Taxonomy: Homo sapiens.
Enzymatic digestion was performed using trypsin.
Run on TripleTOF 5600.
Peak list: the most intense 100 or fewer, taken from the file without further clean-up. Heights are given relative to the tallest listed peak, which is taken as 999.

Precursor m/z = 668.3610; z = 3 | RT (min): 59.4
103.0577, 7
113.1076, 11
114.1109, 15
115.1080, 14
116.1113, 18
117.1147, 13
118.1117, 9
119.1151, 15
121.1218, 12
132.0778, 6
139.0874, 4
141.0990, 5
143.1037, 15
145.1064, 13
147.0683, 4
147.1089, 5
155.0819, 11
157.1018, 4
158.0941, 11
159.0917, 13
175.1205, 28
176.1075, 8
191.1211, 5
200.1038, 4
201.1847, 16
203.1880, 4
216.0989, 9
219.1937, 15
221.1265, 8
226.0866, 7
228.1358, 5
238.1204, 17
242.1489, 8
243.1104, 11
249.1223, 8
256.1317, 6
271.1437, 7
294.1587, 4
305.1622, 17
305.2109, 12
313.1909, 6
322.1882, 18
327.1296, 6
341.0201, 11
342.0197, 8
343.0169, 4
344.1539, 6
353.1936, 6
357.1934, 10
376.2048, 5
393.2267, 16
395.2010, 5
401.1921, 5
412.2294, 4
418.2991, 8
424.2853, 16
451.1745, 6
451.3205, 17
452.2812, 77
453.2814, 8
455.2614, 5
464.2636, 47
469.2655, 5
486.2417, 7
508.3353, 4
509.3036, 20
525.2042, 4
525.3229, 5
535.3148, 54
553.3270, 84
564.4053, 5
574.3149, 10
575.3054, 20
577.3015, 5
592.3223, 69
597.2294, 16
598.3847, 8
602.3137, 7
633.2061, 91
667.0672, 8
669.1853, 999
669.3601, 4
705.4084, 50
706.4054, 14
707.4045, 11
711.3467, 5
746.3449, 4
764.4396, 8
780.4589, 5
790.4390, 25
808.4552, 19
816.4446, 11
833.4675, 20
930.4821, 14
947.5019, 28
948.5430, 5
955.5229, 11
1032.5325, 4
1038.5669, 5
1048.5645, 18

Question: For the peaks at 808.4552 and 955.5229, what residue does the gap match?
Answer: It works out to 147.0677, which fits phenylalanine (F) (residue mass 147.0684).

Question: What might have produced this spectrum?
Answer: {"(itraq8)-FTPGTFTNQIQAAFR": "99%"}

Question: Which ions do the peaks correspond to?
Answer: 553.3270 is b2, 452.2812 is b1, 592.3223 is y5, 535.3148 is b2-H2O, 705.4084 is y6, 464.2636 is y4, 175.1205 is y1, 947.5019 is y8, 790.4390 is b5-H2O, 833.4675 is y7, 808.4552 is b5, 1048.5645 is y9, 322.1882 is y2, 116.1113 is reporter ion, 305.1622 is y2-NH3, 238.1204 is internal-TPG-H2O, 393.2267 is y3, 424.2853 is a1, 119.1151 is reporter ion, 114.1109 is reporter ion, 115.1080 is reporter ion, 930.4821 is y8-NH3, 706.4054 is y6 isotope, 117.1147 is reporter ion, 121.1218 is reporter ion, 155.0819 is internal-PG, 113.1076 is reporter ion, 707.4045 is y6 2nd isotope, 816.4446 is y7-NH3, 955.5229 is b6, 243.1104 is internal-NQ, 158.0941 is y1-NH3, 118.1117 is reporter ion, 216.0989 is internal-TN, 249.1223 is internal-TF, 453.2814 is b1 isotope, 242.1489 is internal-QI, 271.1437 is internal-QAA, 256.1317 is internal-TPG, 313.1909 is internal-IQA, 1038.5669 is b7-H2O, 780.4589 is a5, 200.1038 is internal-QA

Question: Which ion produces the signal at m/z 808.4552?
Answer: The peak at m/z 808.4552 is the ion b5, which here means the first 5 residues (FTPGT), charge 1+.

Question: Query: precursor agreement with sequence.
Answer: The theoretical m/z is 668.3599, which gives an error of +1.6 ppm.

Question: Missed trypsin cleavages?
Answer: None.

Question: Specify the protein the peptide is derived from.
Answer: Small ribosomal subunit protein uS2 (RPSA, P08865), residues 103 to 117.